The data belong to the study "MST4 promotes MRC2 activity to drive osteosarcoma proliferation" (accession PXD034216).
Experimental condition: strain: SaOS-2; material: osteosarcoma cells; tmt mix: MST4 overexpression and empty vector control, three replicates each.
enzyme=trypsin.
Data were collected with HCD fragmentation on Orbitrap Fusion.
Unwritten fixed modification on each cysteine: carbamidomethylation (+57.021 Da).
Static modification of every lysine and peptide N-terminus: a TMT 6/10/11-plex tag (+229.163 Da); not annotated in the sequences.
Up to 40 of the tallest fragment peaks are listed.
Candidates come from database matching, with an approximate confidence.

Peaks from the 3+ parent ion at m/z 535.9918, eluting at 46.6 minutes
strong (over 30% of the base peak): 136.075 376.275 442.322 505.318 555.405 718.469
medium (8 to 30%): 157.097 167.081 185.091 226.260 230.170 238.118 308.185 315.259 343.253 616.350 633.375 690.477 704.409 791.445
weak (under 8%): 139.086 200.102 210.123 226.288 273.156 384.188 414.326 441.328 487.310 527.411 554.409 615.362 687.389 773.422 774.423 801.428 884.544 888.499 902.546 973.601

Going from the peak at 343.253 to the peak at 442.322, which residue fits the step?
Taking the difference yields 99.069, in agreement with valine (V), residue mass 99.068.

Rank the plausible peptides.
LVLYPSAQEK (99%)

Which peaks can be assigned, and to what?
immonium Y (136.075) | int PS-CO (157.097) | int PS-H2O (167.081) | int PS (185.091) | int AQ (200.102) | intact tag (230.170) | y3-H2O++ (308.185) | a1 (315.259) | b1 (343.253) | y1 (376.275) | int PSAQ (384.188) | a2 (414.326) | b2 (442.322) | y2-H2O (487.310) | y2 (505.318) | a3 (527.411) | b3 (555.405) | y3-H2O (615.362) | y3-NH3 (616.350) | y3 (633.375) | y4-NH3 (687.389) | a4 (690.477) | y4 (704.409) | b4 (718.469) | y5-NH3 (774.423) | y5 (791.445) | b6-H2O (884.544) | y6 (888.499) | b6 (902.546)

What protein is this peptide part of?
2',5'-phosphodiesterase 12 (PDE12, Q6L8Q7), residues 418 to 427.

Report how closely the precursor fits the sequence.
The calculated value is m/z 535.9921, and the resulting error is -0.5 ppm.

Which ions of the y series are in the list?
y1, y2, y3, y4, y5 and y6.

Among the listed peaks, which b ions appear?
b1, b2, b3, b4 and b6.